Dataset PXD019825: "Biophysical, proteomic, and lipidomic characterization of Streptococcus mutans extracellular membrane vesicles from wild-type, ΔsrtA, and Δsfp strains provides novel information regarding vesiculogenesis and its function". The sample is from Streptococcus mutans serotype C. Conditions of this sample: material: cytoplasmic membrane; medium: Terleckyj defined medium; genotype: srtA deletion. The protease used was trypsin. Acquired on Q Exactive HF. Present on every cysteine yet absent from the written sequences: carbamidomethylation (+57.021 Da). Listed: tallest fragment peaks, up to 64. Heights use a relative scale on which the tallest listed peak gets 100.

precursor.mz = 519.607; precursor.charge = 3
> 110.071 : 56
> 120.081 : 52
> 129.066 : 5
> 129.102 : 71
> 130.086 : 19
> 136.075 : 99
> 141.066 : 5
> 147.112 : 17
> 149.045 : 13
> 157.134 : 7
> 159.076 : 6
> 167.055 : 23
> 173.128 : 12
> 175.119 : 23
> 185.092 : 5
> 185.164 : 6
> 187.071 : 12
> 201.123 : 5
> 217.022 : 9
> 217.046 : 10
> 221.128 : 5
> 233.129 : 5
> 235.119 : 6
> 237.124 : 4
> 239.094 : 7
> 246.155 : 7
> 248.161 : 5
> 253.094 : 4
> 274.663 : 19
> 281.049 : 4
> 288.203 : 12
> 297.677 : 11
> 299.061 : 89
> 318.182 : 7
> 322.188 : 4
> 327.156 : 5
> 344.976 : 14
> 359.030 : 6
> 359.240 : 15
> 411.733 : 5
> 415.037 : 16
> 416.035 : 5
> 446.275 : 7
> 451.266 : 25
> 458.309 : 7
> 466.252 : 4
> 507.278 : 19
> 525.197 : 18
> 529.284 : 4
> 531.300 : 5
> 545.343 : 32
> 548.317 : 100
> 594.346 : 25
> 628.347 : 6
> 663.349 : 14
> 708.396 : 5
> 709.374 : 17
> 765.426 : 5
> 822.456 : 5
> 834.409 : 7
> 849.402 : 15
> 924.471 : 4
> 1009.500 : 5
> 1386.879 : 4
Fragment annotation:
| m/z | ion |
|---|---|
| 175.12 | y1 |
| 288.20 | y2 |
| 451.27 | y3 |
| 548.32 | y4 |
| 274.66 | y4^2+ |
| 663.35 | y5 |
| 849.40 | y7 |
| 446.28 | b4 |
| 545.34 | b5 |
| 765.43 | b7 |
| 1009.50 | b9 |
| 318.18 | int(GLF) |
| 120.08 | imm F |
| 136.08 | imm Y |
Sequence: KGLFVYGEDPYLR (confident)
Calculated mass: 1555.8035 Da
Matched intensity: 40%
Bonds covered: 9 of 12
Protein match: UDP-N-acetylmuramate--L-alanine ligase (murC, Q8DSP4)
Protein positions: 209-221
Protein's organism: Streptococcus mutans
Neutral mass: 1555.799 Da